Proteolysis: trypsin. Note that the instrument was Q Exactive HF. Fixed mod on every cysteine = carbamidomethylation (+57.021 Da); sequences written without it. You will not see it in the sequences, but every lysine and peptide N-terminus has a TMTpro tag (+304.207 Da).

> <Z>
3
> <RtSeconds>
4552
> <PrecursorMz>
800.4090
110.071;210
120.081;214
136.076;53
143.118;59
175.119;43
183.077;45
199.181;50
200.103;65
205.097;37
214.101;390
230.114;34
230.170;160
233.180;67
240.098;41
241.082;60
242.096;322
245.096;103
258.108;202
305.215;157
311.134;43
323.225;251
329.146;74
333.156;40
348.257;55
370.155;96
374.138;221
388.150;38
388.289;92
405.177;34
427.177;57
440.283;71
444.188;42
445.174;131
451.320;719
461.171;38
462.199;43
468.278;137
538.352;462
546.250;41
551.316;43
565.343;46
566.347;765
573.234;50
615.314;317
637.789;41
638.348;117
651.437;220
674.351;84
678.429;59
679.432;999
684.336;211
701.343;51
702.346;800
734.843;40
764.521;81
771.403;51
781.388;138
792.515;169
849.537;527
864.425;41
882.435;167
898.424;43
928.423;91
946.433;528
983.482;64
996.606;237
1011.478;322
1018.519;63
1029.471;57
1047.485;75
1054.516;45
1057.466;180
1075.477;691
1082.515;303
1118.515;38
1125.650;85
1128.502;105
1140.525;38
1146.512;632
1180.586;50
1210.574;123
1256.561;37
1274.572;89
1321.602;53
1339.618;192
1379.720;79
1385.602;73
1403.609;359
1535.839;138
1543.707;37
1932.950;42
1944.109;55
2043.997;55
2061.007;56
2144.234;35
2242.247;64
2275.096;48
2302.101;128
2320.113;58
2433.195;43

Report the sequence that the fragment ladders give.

Taking the precursor at m/z 800.4090 with its charge of 3+, we get a neutral mass of 2398.205 Da.

y series | from C-terminus | start H2O + H+ (19.018):
y1 451.320: +432.302 = K(+304.21)
y2 566.347: +115.027 = D
y3 679.432: +113.085 = L/I
y4 792.515: +113.083 = L/I
y5 849.537: +57.022 = G
y6 996.606: +147.069 = F
y7 1125.650: +129.044 = E
From the end of the y ladder to the whole peptide (MH+): 1273.56 = an unread stretch

b ions in order from the N-terminus, measured from a proton (1.007):
b1 468.278: +467.271 = Y with the terminal +304.21
b2 615.314: +147.036 = M(+15.99)
b3 702.346: +87.032 = S
b5 946.433: +244.087 = perhaps D + E, or M(+15.99) + P (order unknown)
b6 1075.477: +129.044 = E
b7 1146.512: +71.035 = A
b8 1274.572: +128.060 = Q
b9 1403.609: +129.037 = E

That gives YM[+15.9949]S[244.087]EAQEFGLLDK; these steps do not settle the rest. I and L are not distinguished.

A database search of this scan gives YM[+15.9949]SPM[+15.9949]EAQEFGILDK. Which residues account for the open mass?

244.087: PM[+15.9949], 244.088 by calculation
The whole peptide comes to 2398.205 Da, against 2398.205 measured.

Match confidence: 0.99
Annotated peaks:
679.432 → y3
702.346 → b3
566.347 → y2
451.320 → y1
1075.477 → b6
1146.512 → b7
946.433 → b5
849.537 → y5
1403.609 → b9
1011.478 → b6-64
615.314 → b2
1082.515 → b7-64
996.606 → y6
374.138 → internal-PM[+15.9949]E
120.081 → immonium F
684.336 → b3-18
258.108 → internal-QE
1339.618 → b9-64
1057.466 → b6-18
792.515 → y4
882.435 → b5-64
305.215 → cleaved tag
781.388 → b4-18
468.278 → b1
445.174 → internal-PM[+15.9949]EA
1210.574 → b8-64
638.348 → b3-64
1128.502 → b7-18
245.096 → internal-PM[+15.9949]
928.423 → b5-18
1274.572 → b8
1125.650 → y7
674.351 → a3
1047.485 → a6
329.146 → internal-EAQ
1385.602 → b9-18
440.283 → a1
200.103 → internal-AQ
136.076 → immonium Y
573.234 → internal-PM[+15.9949]EAQ
551.316 → b2-64
462.199 → internal-QEFG
311.134 → internal-EAQ-18
240.098 → internal-QE-18
461.171 → internal-SPM[+15.9949]E
1118.515 → a7
205.097 → internal-FG
1543.707 → b11-64
1256.561 → b8-18
230.114 → internal-QE-28
405.177 → internal-QEF